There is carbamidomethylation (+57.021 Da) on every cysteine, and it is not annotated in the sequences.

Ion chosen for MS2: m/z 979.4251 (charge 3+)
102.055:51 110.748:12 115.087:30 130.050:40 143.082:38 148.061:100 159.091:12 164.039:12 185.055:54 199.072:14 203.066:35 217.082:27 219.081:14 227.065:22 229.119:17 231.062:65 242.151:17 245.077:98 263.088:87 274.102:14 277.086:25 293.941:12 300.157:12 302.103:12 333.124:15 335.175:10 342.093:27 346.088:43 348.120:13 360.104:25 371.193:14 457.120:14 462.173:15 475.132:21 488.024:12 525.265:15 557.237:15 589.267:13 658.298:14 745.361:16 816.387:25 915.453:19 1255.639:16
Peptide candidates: {"AAVEM[+15.9949]ANLVAALDSLRGQEDEDEDDDE": "strong, 90%"}
Formula: C117H186N32O54S
Theoretical neutral mass: 2935.2513 Da
Intensity explained: 76%
Bonds covered: 8 of 26
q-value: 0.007
Source protein: 6,7-dimethyl-8-ribityllumazine synthase (ribH, Q0K7T9)
Location: 140-166
Protein's organism: Cupriavidus necator
Residues whose order the peaks leave open: M5-A6, N7-L8, A10-D25
Assignments: 102.06 E immonium, 115.09 a2, 130.05 y1-H2O, 143.08 b2, 148.06 y1, 185.06 int(DS-H2O), 203.07 int(DS), 219.08 int(M[+15.9949]A), 229.12 int(VE), 231.06 int(DD), 242.15 b3, 245.08 y2-H2O, 263.09 y2, 277.09 int(EM[+15.9949]), 300.16 int(AVE), 333.12 int(M[+15.9949]AN), 346.09 int(DDD), 348.12 int(EM[+15.9949]A), 360.10 y3-H2O, 371.19 b4, 475.13 y4-H2O, 525.27 b6-CH4SO, 589.27 b6, 816.39 b8, 915.45 b9

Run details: The specimen is from Cupriavidus necator H16. Sample conditions: strain: Re2058/pCB113 (derived from H16); material: promoter pull-down eluate from crude protein extract; medium: mineral salts medium with canola oil and urea; treatment: promoter DNA pull-down. The proteins were cleaved with trypsin. Instrument = Q Exactive HF. The software merged each recognised isotope cluster into one peak at charge 1.